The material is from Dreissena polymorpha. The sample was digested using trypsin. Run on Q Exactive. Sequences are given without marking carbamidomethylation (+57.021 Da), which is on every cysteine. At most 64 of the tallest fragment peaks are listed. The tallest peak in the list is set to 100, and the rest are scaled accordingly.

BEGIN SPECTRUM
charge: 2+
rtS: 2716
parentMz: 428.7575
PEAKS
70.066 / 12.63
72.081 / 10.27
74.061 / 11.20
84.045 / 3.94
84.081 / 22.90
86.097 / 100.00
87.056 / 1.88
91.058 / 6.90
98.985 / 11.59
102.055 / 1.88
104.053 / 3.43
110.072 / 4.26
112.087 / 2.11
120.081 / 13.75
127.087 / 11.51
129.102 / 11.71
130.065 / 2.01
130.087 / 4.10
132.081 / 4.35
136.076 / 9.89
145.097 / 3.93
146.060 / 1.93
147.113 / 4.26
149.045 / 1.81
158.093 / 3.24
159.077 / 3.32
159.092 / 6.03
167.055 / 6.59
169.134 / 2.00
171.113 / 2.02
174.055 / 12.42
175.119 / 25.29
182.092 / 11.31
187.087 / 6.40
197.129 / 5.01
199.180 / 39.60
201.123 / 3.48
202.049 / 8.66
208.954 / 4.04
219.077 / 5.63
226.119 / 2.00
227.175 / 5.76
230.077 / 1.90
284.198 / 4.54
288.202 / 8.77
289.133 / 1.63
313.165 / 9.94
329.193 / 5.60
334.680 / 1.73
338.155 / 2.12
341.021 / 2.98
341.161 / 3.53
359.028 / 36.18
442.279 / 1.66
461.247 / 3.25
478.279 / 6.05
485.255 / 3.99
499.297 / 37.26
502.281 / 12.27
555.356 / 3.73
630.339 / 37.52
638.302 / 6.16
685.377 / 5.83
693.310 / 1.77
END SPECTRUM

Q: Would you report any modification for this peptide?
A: None to report.

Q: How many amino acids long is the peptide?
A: Its length is 8 residues.

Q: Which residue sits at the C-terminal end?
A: The residue is arginine (R).

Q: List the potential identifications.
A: LIGAPVMR [90%]

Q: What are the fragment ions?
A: 86.097 = imm(L/I), 199.180 = a2, 630.339 = y6, 175.119 = y1, 70.066 = imm(P), 502.281 = y4, 72.081 = imm(V), 227.175 = b2, 197.129 = internal PV, 284.198 = b3, 485.255 = y4-17, 104.053 = imm(M), 158.093 = y1-17, 112.087 = imm(R-17), 171.113 = internal IG, 169.134 = internal PV-28, 226.119 = internal GAP, 289.133 = y2-17